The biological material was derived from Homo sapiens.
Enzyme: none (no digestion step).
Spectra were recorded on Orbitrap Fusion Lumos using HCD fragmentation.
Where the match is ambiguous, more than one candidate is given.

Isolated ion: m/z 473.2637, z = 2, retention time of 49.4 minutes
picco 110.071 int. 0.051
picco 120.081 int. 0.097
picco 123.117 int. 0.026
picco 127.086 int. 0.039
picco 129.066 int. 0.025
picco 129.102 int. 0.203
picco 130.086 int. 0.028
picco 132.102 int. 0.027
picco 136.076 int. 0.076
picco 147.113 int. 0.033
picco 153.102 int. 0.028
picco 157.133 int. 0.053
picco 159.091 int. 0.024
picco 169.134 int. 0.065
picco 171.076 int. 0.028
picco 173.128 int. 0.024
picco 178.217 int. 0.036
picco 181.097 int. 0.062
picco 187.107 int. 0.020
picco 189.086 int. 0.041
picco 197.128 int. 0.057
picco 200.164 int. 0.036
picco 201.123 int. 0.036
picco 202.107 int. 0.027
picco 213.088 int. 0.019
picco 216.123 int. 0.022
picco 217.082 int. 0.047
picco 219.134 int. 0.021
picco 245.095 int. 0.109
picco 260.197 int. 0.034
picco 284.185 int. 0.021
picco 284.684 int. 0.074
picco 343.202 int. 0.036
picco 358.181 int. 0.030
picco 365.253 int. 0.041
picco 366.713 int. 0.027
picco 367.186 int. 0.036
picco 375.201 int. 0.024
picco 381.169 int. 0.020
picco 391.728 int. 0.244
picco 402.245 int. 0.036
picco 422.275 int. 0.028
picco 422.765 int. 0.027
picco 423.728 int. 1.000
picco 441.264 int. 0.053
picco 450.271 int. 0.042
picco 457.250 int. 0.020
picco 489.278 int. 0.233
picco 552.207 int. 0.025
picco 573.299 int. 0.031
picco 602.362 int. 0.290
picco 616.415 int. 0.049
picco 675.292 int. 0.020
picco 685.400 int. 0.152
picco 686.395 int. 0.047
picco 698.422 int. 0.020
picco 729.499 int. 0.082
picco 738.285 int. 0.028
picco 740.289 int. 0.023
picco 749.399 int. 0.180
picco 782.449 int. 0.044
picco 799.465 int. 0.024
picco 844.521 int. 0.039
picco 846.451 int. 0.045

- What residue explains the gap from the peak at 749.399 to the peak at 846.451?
  Subtraction gives 97.052, which matches the residue mass of proline (P) (97.053).

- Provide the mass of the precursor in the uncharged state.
  944.513 Da. Working: subtract the proton mass 1.00728 from the m/z, then multiply by 2.

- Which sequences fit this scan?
  VPM[+15.9949]ISGRGL (0.99)

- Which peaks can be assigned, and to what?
  y1 at 132.10, a2 at 169.13, internal-IS-28 at 173.13, b2 at 197.13, internal-IS at 201.12, internal-PM[+15.9949] at 245.10, y7-64^2 at 343.20, internal-PM[+15.9949]I at 358.18, y7^2 at 375.20, y8-64^2 at 391.73, y4 at 402.25, y8^2 at 423.73, prec-64^2 at 441.26, b4 at 457.25, y5 at 489.28, y6 at 602.36, y7-64 at 685.40, y7 at 749.40, y8-64 at 782.45, y8 at 846.45

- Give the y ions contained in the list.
  y1, y4, y5, y6, y7 and y8.

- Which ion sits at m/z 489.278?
  Identity of m/z 489.278: y5 - the last 5 residues (SGRGL), charge 1+.